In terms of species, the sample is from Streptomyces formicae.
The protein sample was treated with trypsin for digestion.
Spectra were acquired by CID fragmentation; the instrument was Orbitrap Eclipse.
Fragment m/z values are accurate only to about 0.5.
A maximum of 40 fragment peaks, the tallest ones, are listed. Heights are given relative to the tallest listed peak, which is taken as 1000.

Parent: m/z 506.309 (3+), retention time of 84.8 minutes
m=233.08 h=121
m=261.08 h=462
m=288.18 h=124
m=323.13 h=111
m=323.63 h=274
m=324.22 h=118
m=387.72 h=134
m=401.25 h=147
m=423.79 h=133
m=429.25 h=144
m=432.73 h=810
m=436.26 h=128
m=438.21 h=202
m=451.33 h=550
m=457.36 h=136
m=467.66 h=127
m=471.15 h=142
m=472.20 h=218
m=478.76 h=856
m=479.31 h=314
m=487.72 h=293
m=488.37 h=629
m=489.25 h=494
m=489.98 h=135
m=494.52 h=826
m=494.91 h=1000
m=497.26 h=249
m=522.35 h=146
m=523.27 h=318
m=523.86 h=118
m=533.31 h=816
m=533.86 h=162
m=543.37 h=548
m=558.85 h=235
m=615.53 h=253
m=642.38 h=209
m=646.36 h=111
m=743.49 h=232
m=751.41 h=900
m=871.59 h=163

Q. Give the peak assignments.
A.
y2 +LR: 288.18
y3 +L: 401.25
y4 +A: 472.20
y5 +A: 543.37
y6 +V: 642.38
y7 +T: 743.49
y8 +Q: 871.59
y8^2+: 436.26
b2 +(tmtpro)-NN: 533.31
b3 +L: 646.36
b5^2+ +QT: 438.21
b6^2+ +V: 487.72
b7^2+ +A: 523.27
b8^2+ +A: 558.85
b9^2+ +L: 615.53
b5-18^2+: 429.25
b6-18^2+: 478.76

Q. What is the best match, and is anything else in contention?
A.
1. (tmtpro)-NNLQTVAALLR [99%]

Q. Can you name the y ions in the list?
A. y2, y3, y4, y5, y6, y7 and y8.